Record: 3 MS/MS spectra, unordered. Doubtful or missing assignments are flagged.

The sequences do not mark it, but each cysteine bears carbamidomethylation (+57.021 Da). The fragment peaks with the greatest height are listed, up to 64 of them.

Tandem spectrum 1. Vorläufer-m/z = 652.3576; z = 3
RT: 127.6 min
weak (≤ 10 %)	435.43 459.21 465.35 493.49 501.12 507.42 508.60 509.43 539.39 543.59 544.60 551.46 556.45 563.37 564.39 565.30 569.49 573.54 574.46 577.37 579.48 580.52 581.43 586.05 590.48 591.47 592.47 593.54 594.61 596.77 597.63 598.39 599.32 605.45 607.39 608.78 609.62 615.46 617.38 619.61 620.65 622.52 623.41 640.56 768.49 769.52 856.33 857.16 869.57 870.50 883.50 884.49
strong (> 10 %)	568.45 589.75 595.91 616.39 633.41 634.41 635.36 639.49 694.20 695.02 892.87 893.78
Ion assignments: 616.39 is y5, 893.78 is y14^2
Call: (-17.03)-QGRLQFRPPFEEIRAK
Match probability: 45%
Close rivals: none of these (prob. 55%)

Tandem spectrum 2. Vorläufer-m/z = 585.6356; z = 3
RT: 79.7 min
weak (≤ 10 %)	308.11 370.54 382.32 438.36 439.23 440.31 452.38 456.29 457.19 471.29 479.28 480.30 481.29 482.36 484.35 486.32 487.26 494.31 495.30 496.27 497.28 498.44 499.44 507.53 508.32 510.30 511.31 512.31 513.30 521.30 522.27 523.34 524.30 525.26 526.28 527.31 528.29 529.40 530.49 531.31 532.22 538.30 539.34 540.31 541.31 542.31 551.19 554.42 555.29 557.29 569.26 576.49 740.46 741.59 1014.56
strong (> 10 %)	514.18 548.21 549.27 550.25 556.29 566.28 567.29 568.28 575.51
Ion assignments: 482.36 is y4, 480.30 is y8^2, 456.29 is b5, 548.21 is y10-H2O^2
Call: SLSPAWPGHPDQPLPR
Match probability: 65%
Close rivals: none of these (prob. 35%)

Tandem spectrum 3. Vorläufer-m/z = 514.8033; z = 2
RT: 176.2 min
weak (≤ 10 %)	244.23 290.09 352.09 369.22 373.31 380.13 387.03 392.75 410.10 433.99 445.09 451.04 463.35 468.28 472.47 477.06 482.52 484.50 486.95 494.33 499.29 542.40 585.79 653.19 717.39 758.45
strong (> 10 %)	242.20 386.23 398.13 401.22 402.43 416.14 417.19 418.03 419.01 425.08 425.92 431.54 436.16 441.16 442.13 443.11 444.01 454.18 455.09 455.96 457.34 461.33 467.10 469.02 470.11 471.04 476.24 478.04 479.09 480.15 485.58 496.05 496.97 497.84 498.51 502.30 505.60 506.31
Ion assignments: 471.04 is b4, 454.18 is b4-NH3, 505.60 is prec-H2O^2
Call: RSQVWKPK
Match probability: 50%
Close rivals: none of these (prob. 50%)

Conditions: Derived from Homo sapiens. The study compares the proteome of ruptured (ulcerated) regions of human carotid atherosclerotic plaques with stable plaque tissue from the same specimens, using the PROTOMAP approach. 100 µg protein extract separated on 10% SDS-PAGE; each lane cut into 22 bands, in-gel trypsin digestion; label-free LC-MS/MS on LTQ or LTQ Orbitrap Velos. Digestion: trypsin. Precursor fragmentation: CID. MS2 resolution: low (0.5 m/z tolerance).